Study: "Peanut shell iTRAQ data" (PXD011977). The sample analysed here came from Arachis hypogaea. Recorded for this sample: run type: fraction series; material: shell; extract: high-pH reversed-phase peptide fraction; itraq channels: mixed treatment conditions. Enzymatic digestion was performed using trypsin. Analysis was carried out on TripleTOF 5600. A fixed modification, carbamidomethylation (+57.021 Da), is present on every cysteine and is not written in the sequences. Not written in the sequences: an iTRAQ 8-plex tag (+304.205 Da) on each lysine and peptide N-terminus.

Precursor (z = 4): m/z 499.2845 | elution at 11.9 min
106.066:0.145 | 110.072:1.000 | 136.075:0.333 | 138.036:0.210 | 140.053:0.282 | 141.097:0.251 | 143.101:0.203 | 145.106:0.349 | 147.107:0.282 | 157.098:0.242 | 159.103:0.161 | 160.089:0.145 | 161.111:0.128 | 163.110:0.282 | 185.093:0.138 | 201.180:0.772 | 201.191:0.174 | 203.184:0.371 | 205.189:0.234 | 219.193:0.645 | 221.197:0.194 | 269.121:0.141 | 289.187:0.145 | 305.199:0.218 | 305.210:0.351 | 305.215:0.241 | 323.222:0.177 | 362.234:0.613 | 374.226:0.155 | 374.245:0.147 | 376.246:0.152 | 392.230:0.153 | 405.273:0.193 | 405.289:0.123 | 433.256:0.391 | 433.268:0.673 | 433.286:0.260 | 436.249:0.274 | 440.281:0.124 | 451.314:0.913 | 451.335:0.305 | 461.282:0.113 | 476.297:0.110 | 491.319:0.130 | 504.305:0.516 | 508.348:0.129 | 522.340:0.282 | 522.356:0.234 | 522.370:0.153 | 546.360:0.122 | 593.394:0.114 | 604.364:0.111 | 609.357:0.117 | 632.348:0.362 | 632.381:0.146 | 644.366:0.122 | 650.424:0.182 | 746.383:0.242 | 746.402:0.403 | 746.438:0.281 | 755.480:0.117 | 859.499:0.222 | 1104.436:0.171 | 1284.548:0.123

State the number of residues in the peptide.
15 residues long.

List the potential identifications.
GAAQNIIPSSTGAAK
Assignment confidence: firm

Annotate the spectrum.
{"305.22": "intact tag", "362.23": "b1", "405.27": "a2", "433.27": "b2", "451.31": "y1", "504.31": "b3", "522.36": "y2", "593.39": "y3", "650.42": "y4", "746.40": "b5", "859.50": "b6"}

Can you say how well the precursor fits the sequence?
Taking 499.2927 as the calculated m/z, the error equals -16.5 ppm.

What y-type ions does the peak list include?
y1, y2, y3 and y4.

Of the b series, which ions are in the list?
b1, b2, b3, b5 and b6.